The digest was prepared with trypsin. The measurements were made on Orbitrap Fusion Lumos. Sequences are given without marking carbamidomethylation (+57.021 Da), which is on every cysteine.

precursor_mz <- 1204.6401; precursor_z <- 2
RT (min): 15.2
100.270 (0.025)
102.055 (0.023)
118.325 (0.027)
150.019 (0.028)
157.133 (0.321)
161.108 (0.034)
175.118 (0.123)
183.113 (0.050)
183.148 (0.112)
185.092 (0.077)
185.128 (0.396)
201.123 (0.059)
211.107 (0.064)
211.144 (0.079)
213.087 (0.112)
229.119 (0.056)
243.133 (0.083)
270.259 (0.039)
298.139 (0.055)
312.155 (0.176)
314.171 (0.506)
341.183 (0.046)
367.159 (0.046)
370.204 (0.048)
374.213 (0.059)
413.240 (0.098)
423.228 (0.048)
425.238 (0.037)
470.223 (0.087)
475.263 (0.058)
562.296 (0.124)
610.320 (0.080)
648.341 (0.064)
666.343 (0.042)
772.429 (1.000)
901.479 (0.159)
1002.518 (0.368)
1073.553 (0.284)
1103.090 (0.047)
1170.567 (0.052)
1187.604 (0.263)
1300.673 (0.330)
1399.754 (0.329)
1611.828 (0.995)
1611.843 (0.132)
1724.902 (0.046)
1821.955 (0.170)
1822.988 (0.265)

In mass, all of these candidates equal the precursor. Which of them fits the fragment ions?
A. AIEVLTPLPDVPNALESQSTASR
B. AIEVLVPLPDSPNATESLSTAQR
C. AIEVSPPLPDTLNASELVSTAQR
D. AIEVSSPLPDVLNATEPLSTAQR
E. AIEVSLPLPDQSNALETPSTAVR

Result: D, AIEVSSPLPDVLNATEPLSTAQR. A count of matched b and y ions gives 4 for A, 7 for B, 7 for C, 17 for D and 4 for E.

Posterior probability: 0.99
Peak identities: 102.06 (Imm-E) | 157.13 (a(2)) | 175.12 (y(1)) | 183.11 (LS-H2O internal) | 183.15 (PL-CO internal) | 185.09 (SP internal) | 185.13 (b(2)) | 201.12 (LS internal) | 211.11 (EV-H2O internal) | 211.14 (PL internal) | 213.09 (PD internal) | 229.12 (EV internal) | 243.13 (IE internal) | 312.16 (PDV internal) | 314.17 (b(3)) | 374.21 (y(3)) | 413.24 (b(4)) | 425.24 (LPDV internal) | 475.26 (y(4)) | 562.30 (y(5)) | 610.32 (PDVLNA internal) | 666.34 (b(7)-H2O) | 772.43 (y(7)) | 901.48 (y(8)) | 1002.52 (y(9)) | 1073.55 (y(10)) | 1170.57 (y(11)-NH3) | 1187.60 (y(11)) | 1300.67 (y(12)) | 1399.75 (y(13)) | 1611.83 (y(15)) | 1724.90 (y(16)) | 1821.96 (y(17))